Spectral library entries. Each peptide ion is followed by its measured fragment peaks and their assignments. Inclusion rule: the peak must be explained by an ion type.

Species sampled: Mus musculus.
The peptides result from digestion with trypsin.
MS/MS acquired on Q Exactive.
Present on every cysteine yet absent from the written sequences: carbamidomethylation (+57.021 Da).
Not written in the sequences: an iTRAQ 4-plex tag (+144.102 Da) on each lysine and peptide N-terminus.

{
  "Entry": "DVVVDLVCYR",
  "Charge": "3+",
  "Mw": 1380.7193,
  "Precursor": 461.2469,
  "msms": [[112.087,2.95,"imm R-NH3"],[133.043,6.40,"imm C(cam)"],[136.076,12.16,"imm Y"],[145.108,6.55,"intact tag"],[157.108,1.21,"y1-H2O"],[158.092,13.55,"y1-NH3"],[175.119,38.31,"y1"],[201.123,11.29,"int DL-CO"],[215.103,5.55,"int VD"],[229.118,5.42,"int DL"],[232.112,2.39,"int VC-CO"],[232.140,1.80,"a1"],[241.096,1.28,"y3-NH3^2+"],[249.610,1.29,"y3^2+"],[260.108,6.06,"int VC"],[260.136,40.84,"b1"],[296.106,29.49,"int CY-CO"],[321.155,15.77,"y2-NH3"],[324.101,6.51,"int CY"],[328.187,2.42,"int VDL"],[331.210,18.03,"a2"],[338.182,19.48,"y2"],[359.205,79.20,"b2"],[373.190,1.41,"int LVC"],[430.278,21.59,"a3"],[458.273,91.31,"b3"],[480.203,1.46,"y3-H2O"],[481.186,16.47,"y3-NH3"],[498.213,100.00,"y3"],[529.348,2.66,"a4"],[557.342,18.95,"b4"],[580.254,1.99,"y4-NH3"],[597.282,59.28,"y4"],[672.369,75.98,"b5"],[710.366,18.69,"y5"],[785.456,2.32,"b6"],[825.393,17.86,"y6"],[924.464,1.27,"y7"]]
}
Reliability: 0.99

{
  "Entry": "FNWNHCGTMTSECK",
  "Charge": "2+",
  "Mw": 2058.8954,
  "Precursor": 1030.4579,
  "msms": [[110.071,23.79,"imm H"],[145.108,39.23,"intact tag"],[252.109,21.31,"int NH"],[291.214,67.85,"y1"],[292.178,23.74,"b1"],[298.096,18.23,"int HC"],[378.226,14.04,"a2"],[406.220,41.64,"b2"],[451.245,100.00,"y2"],[564.306,47.74,"a3"],[580.290,22.22,"y3"],[592.299,35.38,"b3"],[667.320,36.14,"y4"],[706.346,40.75,"b4"],[768.369,30.68,"y5"],[1057.483,17.75,"y8"],[1217.499,20.68,"y9"]]
}
Reliability: 0.99

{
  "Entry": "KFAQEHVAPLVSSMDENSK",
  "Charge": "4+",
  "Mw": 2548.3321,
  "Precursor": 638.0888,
  "msms": [[102.055,10.69,"imm E"],[104.053,11.19,"imm M"],[110.071,51.46,"imm H"],[120.080,7.97,"imm F"],[145.108,50.13,"intact tag"],[183.149,23.51,"int PL-CO"],[211.144,15.91,"int PL"],[217.082,6.76,"int DE-CO"],[245.077,7.10,"int DE"],[267.108,6.70,"int EH"],[268.165,7.19,"int VAP"],[291.214,84.92,"y1"],[343.861,7.41,"b6^3+"],[360.237,7.75,"y2-H2O"],[378.247,36.25,"y2"],[400.563,20.97,"b8^3+"],[446.760,13.23,"b5^2+"],[475.264,14.85,"y3-NH3"],[492.290,34.43,"y3"],[515.290,100.00,"b6^2+"],[564.825,46.23,"b7^2+"],[600.342,85.49,"b8^2+"],[603.325,9.78,"y4-H2O"],[604.313,7.86,"y4-NH3"],[621.332,20.44,"y4"],[648.873,10.36,"b9^2+"],[705.410,24.33,"b10^2+"],[719.335,7.90,"y5-NH3"],[736.360,32.17,"y5"],[789.455,9.74,"b12-H2O^2+"],[867.401,8.26,"y6"],[892.516,28.64,"b5"],[1029.574,20.12,"b6"],[1199.675,17.54,"b8"]]
}
Reliability: 0.99

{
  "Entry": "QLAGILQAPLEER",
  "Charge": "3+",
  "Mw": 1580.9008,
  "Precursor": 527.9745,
  "msms": [[101.071,18.09,"imm Q"],[102.055,11.91,"imm E"],[145.108,28.74,"intact tag"],[158.092,14.21,"y1-NH3"],[175.119,64.42,"y1"],[242.149,16.24,"int LAG"],[273.167,9.42,"b1"],[287.135,7.42,"y2-NH3"],[304.161,28.49,"y2"],[322.173,22.64,"y5^2+"],[386.253,10.77,"b2"],[433.204,15.13,"y3"],[457.290,16.16,"b3"],[514.311,89.67,"b4"],[546.289,22.67,"y4"],[599.401,24.28,"a5"],[626.315,11.99,"y5-NH3"],[627.395,93.36,"b5"],[643.341,100.00,"y5"],[714.379,42.49,"y6"],[740.480,17.30,"b6"],[825.412,14.83,"y7-NH3"],[842.435,16.57,"y7"]]
}
Reliability: 0.99